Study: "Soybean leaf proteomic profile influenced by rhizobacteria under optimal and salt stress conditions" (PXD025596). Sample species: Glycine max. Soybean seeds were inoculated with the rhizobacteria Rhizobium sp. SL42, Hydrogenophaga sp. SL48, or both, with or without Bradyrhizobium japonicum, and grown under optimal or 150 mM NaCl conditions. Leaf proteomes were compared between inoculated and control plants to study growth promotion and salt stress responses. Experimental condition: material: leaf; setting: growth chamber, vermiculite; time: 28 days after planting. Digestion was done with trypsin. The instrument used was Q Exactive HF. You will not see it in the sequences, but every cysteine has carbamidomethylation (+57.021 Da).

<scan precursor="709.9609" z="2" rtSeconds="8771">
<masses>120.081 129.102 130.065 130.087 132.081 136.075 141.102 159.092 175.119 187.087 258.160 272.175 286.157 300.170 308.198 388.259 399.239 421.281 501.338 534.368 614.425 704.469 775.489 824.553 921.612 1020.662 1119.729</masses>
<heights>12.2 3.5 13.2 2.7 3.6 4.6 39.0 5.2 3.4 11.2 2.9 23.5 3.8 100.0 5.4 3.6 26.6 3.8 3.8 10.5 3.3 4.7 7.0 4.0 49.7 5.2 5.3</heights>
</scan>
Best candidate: LWVVPPILLGLAK
Certainty: firm, 99%
Molecular formula: C72H119N15O14; Intensity explained: 73%; Bonds covered: 7 of 12; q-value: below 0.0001; Protein match: 4-coumarate--CoA ligase (LOC100808944, A0A0R0HJB4); Protein's organism: Glycine max; Residues the ladder does not order: L1-W2, P6-I7, G10-K13
Ion assignments:
300.170: b2
921.612: y9
399.239: b3
272.175: a2
534.368: internal PPILL
308.198: internal PPI
1119.729: y11
1020.662: y10
159.092: imm W
824.553: y8
286.157: internal WV
421.281: internal PPIL
501.338: y5
388.259: y4
129.102: y1-H2O
614.425: y6
258.160: internal WV-CO
130.087: y1-NH3